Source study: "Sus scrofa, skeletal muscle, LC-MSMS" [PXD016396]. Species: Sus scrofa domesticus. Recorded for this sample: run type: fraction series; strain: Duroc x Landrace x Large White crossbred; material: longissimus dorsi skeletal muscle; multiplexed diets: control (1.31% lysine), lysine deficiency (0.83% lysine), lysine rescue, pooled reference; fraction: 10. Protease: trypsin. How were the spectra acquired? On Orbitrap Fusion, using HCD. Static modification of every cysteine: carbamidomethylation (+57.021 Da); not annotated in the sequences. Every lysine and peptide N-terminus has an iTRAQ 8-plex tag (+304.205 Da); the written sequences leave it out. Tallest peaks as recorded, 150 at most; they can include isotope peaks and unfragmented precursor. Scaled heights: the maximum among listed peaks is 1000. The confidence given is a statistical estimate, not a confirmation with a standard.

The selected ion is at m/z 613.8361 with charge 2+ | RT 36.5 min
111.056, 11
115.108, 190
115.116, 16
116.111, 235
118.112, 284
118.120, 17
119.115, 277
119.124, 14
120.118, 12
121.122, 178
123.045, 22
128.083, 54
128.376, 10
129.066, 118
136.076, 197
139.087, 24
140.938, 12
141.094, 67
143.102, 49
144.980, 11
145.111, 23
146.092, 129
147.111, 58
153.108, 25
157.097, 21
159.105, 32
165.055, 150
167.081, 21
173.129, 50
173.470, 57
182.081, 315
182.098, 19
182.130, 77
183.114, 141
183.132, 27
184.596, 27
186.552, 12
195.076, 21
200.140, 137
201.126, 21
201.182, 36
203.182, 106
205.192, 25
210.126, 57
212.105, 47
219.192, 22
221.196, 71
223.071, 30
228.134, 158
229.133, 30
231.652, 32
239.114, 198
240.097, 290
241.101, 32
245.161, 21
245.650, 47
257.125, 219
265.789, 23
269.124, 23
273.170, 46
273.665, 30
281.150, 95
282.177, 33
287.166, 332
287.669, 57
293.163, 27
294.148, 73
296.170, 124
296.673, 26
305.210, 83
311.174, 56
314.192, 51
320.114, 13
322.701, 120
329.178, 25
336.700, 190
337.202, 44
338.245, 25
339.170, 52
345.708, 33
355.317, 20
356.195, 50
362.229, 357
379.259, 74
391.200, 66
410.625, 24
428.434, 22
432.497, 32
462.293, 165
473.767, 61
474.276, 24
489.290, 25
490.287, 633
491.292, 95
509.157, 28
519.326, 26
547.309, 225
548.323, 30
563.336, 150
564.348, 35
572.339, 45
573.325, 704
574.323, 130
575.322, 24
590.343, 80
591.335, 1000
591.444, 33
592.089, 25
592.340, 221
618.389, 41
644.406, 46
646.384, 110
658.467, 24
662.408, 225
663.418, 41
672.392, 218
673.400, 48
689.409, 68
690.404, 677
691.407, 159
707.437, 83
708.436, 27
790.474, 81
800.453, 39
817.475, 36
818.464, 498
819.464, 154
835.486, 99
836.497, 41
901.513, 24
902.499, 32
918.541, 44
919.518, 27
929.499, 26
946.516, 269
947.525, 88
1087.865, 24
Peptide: GQTVQQVY
Probability: 99%
PTMs: only the fixed ones; Calculated monoisotopic mass: 1225.6610 Da; Precursor mass error: -2.7 ppm; Matched intensity: 59%; Backbone bonds with an ion: 7 of 7; Neutral mass: 1225.658 Da; Order taken from the database: none
Annotation: 591.335 b3, 573.325 b3-H2O, 690.404 b4, 490.287 b2, 818.464 b5, 362.229 b1, 182.081 y1, 118.112 tag reporter, 119.115 tag reporter, 946.516 b6, 116.111 tag reporter, 662.408 a4, 592.340 b3 isotope, 257.125 int QQ, 672.392 b4-H2O, 136.076 imm. Y, 115.108 tag reporter, 121.122 tag reporter, 462.293 a2, 691.407 b4 isotope, 228.134 int VQ, 819.464 b5 isotope, 563.336 a3, 200.140 int VQ-CO, 281.150 y2, 491.292 b2 isotope, 947.525 b6 isotope, 305.210 intact tag, 673.400 b4-H2O isotope, 800.453 b5-H2O, 929.499 b6-NH3, 329.178 int QTV, 118.120 tag reporter, 115.116 tag reporter, 120.118 tag reporter